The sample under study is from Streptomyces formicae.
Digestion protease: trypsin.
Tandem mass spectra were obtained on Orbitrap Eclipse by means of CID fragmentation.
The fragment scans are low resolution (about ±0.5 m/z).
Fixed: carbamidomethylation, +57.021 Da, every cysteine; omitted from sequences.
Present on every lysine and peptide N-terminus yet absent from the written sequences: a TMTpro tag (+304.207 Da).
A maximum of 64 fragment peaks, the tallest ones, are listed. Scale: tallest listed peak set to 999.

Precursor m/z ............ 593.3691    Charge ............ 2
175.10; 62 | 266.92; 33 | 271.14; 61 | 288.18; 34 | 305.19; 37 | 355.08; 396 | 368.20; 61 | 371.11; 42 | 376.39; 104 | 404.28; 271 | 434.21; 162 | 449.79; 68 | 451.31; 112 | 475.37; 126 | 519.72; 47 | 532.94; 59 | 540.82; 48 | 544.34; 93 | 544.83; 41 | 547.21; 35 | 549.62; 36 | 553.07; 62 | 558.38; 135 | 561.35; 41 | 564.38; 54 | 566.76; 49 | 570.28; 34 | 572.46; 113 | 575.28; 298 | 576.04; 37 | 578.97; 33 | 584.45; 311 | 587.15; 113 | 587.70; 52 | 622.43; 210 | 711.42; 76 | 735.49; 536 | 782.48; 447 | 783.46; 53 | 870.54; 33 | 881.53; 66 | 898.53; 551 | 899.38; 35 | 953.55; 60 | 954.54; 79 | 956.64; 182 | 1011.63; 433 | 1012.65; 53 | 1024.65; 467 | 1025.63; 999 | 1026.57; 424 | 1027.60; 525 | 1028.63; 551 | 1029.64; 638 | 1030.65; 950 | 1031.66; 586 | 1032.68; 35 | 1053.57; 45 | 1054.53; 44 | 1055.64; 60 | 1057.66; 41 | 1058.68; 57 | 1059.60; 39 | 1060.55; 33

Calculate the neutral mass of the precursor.
It is 1184.724 Da, since (m/z − 1.00728) × 2 gives that value.

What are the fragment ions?
175.10	y1
271.14	y2-NH3
288.18	y2
376.39	a1
404.28	b1
434.21	y3-NH3
451.31	y3
475.37	b2
564.38	y4
584.45	precursor-H2O++
622.43	b3
711.42	y5
735.49	b4
782.48	y6
783.46	y6 iso1
870.54	a5
898.53	b5
899.38	b5 iso1
1011.63	b6
1012.65	b6 iso1

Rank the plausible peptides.
VAFLYLR
Confidence: very strong, 99%

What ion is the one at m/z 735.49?
You are looking at b4 at m/z 735.49, which corresponds to the first 4 residues (VAFL), charge 1+.

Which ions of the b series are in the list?
b1, b2, b3, b4, b5 and b6.

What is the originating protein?
Heme ABC transporter, cell surface heme and hemoprotein receptor HmuT (KY5_2270, A0A291Q6W2), residues 214 to 220.